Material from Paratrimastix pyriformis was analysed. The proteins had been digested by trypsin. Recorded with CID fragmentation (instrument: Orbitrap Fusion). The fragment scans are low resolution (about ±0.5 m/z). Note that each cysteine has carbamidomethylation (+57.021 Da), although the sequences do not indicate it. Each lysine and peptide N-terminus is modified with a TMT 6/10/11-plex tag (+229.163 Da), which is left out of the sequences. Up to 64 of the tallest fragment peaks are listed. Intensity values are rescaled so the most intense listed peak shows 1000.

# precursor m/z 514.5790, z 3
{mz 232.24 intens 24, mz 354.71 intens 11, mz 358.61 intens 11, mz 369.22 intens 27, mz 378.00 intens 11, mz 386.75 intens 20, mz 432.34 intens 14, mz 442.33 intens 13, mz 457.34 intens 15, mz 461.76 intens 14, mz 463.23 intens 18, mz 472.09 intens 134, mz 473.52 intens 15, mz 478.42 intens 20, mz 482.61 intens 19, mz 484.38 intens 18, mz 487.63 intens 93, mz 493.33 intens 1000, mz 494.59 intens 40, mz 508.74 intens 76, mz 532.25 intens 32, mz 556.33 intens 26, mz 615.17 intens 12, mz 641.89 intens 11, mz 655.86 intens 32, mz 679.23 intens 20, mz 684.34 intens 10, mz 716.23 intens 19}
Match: LVNCM[Oxidation]M[Oxidation]YHGR
Confidence: firm, 99%
Other possibilities: -
Formula: C61[13C]4H105N18[15N]O18S3; Theoretical neutral mass: 1540.7152 Da; Bond coverage: 5 of 9; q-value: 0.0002; Organism: Paratrimastix pyriformis; Observed mass: 1540.715 Da
What each peak is: y2+ at 232.24; y3+ at 369.22; y7++ at 493.33; parent-H2O+++ at 508.74; y4+ at 532.25; b3+ at 556.33; b8++ at 655.86; y5+ at 679.23